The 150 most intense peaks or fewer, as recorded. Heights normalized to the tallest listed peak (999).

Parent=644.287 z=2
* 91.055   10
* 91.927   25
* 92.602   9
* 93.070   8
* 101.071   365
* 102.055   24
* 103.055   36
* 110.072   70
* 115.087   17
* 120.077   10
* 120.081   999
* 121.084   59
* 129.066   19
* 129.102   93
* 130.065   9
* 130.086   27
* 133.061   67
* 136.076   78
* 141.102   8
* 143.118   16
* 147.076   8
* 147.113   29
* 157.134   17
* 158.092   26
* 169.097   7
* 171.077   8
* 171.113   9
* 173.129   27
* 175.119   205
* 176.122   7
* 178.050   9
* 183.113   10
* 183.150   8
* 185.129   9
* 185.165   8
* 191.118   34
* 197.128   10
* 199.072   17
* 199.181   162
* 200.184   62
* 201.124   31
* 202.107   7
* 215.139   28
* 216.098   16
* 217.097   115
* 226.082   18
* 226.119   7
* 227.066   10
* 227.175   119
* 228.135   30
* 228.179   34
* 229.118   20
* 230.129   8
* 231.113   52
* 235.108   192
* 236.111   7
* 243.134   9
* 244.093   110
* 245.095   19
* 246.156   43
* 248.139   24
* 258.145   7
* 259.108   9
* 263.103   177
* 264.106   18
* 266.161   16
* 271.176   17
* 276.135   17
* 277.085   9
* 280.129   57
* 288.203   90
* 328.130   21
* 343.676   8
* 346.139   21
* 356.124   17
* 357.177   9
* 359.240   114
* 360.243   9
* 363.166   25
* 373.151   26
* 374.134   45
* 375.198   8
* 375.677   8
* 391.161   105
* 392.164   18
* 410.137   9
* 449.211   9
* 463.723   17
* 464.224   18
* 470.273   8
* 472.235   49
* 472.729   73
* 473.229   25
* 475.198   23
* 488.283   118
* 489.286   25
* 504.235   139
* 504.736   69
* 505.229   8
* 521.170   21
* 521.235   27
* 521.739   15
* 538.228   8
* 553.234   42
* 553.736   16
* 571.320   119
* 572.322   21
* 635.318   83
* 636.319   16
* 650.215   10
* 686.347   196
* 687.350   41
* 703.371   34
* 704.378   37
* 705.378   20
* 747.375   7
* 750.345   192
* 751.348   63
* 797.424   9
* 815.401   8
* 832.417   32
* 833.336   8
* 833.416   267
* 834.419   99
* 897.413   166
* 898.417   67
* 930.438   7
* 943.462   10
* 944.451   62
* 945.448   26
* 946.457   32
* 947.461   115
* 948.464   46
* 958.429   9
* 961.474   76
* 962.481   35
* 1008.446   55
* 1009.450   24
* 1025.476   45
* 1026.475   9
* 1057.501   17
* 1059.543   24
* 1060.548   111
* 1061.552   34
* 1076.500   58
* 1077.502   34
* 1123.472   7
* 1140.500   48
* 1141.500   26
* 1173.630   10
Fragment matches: {"101.07": "Imm-Q", "102.06": "Imm-E", "120.08": "Imm-F", "121.08": "Imm-F 13C", "157.13": "internal AL-CO", "158.09": "y(1)-NH3", "175.12": "y(1)", "176.12": "y(1) 13C", "185.13": "internal AL", "216.10": "internal DQ-CO", "235.11": "a(2)", "236.11": "a(2) 13C", "244.09": "internal DQ", "245.10": "internal DQ 13C", "248.14": "internal QF-CO", "263.10": "b(2)", "264.11": "b(2) 13C", "271.18": "y(2)-NH3", "276.14": "internal QF", "277.09": "internal M(+15.99)E", "288.20": "y(2)", "343.68": "y(6)-CH4SO 2+", "359.24": "y(3)", "360.24": "y(3) 13C", "363.17": "a(3)", "373.15": "b(3)-H2O", "374.13": "b(3)-NH3", "375.68": "y(6) 2+", "391.16": "b(3)", "392.16": "b(3) 13C", "410.14": "internal FDM(+15.99)", "449.21": "y(7) 2+", "470.27": "y(4)-H2O", "488.28": "y(4)", "489.29": "y(4) 13C", "504.24": "y(8)-H2O 2+", "504.74": "y(8)-H2O 2+ 13C", "538.23": "b(4)", "571.32": "y(5)-CH4SO", "572.32": "y(5)-CH4SO 13C", "635.32": "y(5)", "636.32": "y(5) 13C", "686.35": "y(6)-CH4SO", "687.35": "y(6)-CH4SO 13C", "750.35": "y(6)", "751.35": "y(6) 13C", "833.42": "y(7)-CH4SO", "834.42": "y(7)-CH4SO 13C", "897.41": "y(7)", "898.42": "y(7) 13C", "961.47": "y(8)-CH4SO", "962.48": "y(8)-CH4SO 13C", "1008.45": "y(8)-NH3", "1009.45": "y(8)-NH3 13C", "1025.48": "y(8)", "1026.48": "y(8) 13C", "1076.50": "y(9)-CH4SO", "1077.50": "y(9)-CH4SO 13C", "1123.47": "y(9)-NH3", "1140.50": "y(9)", "1141.50": "y(9) 13C"}
Leading candidate: FDQFDM(+15.99)EALR - 0.99
Elemental formula: C56H82N14O19S; Theoretical neutral mass: 1286.5601 Da; Matched intensity: 65%; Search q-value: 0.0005; Protein: Alanine--tRNA ligase (alaS, A3DKB6); Protein positions: 780-789; Protein's organism: Acetivibrio thermocellus

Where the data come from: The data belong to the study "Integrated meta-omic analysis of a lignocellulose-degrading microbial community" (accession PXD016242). Recorded for this sample: organism: SEM1b microbial consortium (Ruminiclostridium thermocellum, Coprothermobacter proteolyticus, Methanothermobacter thermautotrophicus and others); material: cells from culture; medium: spruce cellulose medium; time: 13 h. Proteins were subjected to digestion with trypsin. Spectra were recorded on Q Exactive using HCD fragmentation.